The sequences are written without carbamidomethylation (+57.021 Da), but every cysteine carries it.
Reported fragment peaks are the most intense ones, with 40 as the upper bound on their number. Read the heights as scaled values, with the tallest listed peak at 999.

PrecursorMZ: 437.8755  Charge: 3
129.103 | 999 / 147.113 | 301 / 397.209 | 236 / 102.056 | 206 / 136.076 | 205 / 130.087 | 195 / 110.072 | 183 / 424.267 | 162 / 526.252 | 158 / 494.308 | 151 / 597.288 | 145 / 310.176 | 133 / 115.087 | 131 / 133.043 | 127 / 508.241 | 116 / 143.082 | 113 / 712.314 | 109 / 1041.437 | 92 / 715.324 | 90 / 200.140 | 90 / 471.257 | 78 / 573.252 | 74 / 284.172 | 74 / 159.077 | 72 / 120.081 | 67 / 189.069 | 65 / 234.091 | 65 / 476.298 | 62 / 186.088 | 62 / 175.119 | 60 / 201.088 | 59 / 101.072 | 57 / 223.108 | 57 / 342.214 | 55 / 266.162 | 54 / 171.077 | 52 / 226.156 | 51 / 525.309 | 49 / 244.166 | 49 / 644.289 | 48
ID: AAKAEEDAESYK (prob. 0.99)
Modifications: none; Calculated monoisotopic mass: 1310.5990 Da; Mass error: +4.3 ppm; Cleavages seen: 10 of 11; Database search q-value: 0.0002; From protein: Tropomyosin-2-like (LOC116287308, A0A6P8H2K8); Neutral mass: 1310.605 Da
Marked peaks: immonium E 102.056, a2 115.087, y1-H2O 129.103, y1-NH3 130.087, immonium Y 136.076, b2 143.082, y1 147.113, internal-AK 200.140, internal-AE 201.088, y2 310.176, b4 342.214, y3 397.209, b5 471.257, y4-H2O 508.241, y4 526.252, y5 597.288, y6 712.314, b7 715.324, y9 1041.437

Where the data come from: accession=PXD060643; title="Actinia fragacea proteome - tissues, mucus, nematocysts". Source species: Actinia fragacea. Sample details: extract: SDT buffer protein extract, trypsin digest. Enzymatic digestion was performed using trypsin. The measurements used Q Exactive HF as the mass spectrometer and HCD for fragmentation.